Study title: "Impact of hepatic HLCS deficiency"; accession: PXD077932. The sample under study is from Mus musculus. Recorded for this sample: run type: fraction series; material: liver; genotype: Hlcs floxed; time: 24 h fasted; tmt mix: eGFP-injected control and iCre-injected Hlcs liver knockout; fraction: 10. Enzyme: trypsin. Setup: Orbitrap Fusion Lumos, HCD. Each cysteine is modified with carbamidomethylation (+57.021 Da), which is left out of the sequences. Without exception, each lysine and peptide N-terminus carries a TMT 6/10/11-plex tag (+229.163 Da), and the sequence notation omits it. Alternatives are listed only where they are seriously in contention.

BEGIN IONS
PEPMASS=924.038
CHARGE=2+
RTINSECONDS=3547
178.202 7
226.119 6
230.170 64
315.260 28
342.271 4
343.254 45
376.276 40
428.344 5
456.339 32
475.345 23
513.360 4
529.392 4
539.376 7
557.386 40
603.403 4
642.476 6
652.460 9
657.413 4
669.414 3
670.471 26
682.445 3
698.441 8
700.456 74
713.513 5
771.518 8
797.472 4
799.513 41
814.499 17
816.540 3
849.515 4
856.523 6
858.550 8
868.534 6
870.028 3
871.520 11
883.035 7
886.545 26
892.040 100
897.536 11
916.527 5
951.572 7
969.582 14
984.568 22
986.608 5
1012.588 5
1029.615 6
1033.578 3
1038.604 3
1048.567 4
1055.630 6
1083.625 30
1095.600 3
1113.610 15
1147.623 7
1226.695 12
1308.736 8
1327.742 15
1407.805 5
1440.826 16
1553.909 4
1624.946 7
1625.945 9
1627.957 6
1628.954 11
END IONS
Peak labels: 892.040 -> prec-CH4SO^2; 700.456 -> y4; 230.170 -> whole tag; 343.254 -> b1; 799.513 -> b5; 557.386 -> b3; 376.276 -> y1; 456.339 -> b2; 1083.625 -> b8-CH4SO; 315.260 -> a1; 886.545 -> b6; 670.471 -> b4; 475.345 -> y2; 984.568 -> y7-CH4SO; 814.499 -> y5; 1440.826 -> y11-CH4SO; 1327.742 -> y10-CH4SO; 1113.610 -> y8-CH4SO; 969.582 -> b7-CH4SO; 1226.695 -> y9-CH4SO; 897.536 -> y6-CH4SO; 652.460 -> b4-H2O; 858.550 -> a6; 771.518 -> a5; 1308.736 -> b10-CH4SO; 539.376 -> b3-H2O; 1147.623 -> b8; 642.476 -> a4; 226.119 -> internal-PQ; 868.534 -> b6-H2O; 1407.805 -> b11-CH4SO; 428.344 -> a2; 603.403 -> y3; 797.472 -> y5-NH3; 529.392 -> a3; 1048.567 -> y7; 682.445 -> y4-H2O; 1033.578 -> b7
Candidate: ILTLESM(+15.99)NPQVK
Confidence in the match: firm
Formula: C76[13C]8H145N17[15N]2O24S; Share of listed intensity explained: 84%; Backbone bonds with an ion: 11 of 11; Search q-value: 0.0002; Protein match: Alanine aminotransferase 2 (Gpt2, Q8BGT5); Protein's organism: Mus musculus; Observed mass: 1846.061 Da